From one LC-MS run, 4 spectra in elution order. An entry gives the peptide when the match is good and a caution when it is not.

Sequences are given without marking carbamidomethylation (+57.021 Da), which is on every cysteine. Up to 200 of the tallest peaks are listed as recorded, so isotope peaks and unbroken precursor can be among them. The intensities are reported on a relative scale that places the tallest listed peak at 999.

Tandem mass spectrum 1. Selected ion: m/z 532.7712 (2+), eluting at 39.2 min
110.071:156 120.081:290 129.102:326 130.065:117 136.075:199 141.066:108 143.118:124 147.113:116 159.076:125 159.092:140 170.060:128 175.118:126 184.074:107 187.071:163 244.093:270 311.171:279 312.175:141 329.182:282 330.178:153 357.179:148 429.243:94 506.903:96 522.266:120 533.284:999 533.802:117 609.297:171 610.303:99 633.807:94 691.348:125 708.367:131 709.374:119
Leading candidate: ADGIVSK(+114.04)NF (moderate)
Observed mass: 1063.528 Da
Peak labels: 522.27 y3 +K(+114.04)NF, 609.30 y4 +S, 708.37 y5 +V, 187.07 b2 +AD, 244.09 b3 +G, 357.18 b4 +I, 691.35 y5-17, 159.08 a2, 329.18 a4, 429.24 int(VSK(+114.04)), 120.08 F immonium, 610.30 y4 iso1, 709.37 y5 iso1

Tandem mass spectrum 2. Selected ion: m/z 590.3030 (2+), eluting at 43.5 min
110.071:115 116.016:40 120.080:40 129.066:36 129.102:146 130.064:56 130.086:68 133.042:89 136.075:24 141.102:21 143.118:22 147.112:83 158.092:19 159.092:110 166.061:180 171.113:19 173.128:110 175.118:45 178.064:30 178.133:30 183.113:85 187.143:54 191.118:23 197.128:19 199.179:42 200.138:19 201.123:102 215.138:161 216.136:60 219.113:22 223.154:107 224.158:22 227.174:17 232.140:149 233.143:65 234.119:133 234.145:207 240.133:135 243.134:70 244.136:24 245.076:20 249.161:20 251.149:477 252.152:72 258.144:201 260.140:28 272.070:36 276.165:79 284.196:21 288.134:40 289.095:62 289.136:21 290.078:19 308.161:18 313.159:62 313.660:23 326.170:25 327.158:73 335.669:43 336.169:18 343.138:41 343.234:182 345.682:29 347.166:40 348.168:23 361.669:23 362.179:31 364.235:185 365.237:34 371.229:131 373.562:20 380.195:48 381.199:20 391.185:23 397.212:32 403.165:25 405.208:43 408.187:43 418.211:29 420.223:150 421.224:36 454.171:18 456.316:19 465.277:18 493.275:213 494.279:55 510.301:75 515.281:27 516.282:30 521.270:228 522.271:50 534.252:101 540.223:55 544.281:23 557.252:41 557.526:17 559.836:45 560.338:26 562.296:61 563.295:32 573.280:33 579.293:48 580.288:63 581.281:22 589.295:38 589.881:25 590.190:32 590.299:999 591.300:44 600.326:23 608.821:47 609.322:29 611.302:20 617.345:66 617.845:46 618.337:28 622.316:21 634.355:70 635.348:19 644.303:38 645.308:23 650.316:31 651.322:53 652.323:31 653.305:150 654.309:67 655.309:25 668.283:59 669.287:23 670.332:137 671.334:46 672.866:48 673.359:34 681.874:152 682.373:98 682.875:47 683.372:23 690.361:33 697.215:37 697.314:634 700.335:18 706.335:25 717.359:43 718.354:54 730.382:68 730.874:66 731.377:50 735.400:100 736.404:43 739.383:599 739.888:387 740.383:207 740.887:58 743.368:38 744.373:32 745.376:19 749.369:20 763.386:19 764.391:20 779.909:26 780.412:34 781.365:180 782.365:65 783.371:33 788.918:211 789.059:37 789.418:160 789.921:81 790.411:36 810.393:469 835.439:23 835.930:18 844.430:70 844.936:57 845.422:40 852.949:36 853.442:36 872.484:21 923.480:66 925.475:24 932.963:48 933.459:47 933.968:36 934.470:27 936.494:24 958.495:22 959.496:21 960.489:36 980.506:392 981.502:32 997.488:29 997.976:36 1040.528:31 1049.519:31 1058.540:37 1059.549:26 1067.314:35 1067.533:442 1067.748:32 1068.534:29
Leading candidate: none found
Observed mass: 1178.591 Da
Several fragments fit a peptide of similar m/z: IHLECQVDEDRKVTITWSK, charge 4, m/z 590.05; its peaks: 147.11 y1, 234.15 y2, 251.15 b2, 364.24 b3, 420.22 y3, 493.28 b4, 521.27 y4, 634.36 y5, 653.31 b5, 735.40 y6, 781.37 b6

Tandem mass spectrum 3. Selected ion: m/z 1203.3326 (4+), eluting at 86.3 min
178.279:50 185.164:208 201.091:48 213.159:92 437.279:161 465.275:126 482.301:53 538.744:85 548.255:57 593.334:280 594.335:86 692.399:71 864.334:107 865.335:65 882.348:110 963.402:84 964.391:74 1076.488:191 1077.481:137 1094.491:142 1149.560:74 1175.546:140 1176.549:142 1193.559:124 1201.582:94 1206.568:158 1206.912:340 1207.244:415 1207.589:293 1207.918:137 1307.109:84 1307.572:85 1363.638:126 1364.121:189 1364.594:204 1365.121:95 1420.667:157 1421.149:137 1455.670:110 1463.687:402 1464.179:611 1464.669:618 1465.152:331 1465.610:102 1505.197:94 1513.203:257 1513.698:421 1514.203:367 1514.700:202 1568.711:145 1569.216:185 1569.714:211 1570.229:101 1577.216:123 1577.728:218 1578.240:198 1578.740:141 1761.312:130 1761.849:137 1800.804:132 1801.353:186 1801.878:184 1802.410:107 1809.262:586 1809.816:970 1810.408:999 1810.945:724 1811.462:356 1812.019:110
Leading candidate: no peptide assigned
Observed mass: 4809.301 Da

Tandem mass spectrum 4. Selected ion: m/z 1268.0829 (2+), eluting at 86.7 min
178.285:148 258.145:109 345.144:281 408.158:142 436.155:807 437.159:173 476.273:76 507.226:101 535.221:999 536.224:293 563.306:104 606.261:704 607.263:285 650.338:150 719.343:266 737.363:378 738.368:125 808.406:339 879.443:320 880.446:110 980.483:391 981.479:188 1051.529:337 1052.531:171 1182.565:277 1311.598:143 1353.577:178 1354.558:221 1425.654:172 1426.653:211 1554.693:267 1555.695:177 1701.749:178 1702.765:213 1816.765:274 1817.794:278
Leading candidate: no confident match
Observed mass: 2534.151 Da

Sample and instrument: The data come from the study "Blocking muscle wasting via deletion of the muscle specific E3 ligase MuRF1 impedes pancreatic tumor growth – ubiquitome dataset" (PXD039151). The biological source of the sample is Mus musculus. The study asks whether the muscle-specific E3 ubiquitin ligase MuRF1 is required for muscle wasting caused by pancreatic cancer. Wild-type and MuRF1 knockout mice received orthotopic KPC pancreatic tumor cells or saline (sham), and tibialis anterior muscles were collected over tumor progression. This dataset covers the ubiquitinome, measured on pooled muscle samples per group. The sample: material: tibialis anterior muscle (pooled); extract: diGly (K-ε-GG) ubiquitin remnant peptide enrichment. The proteins underwent trypsin digestion. Acquired on Orbitrap Fusion Lumos with HCD.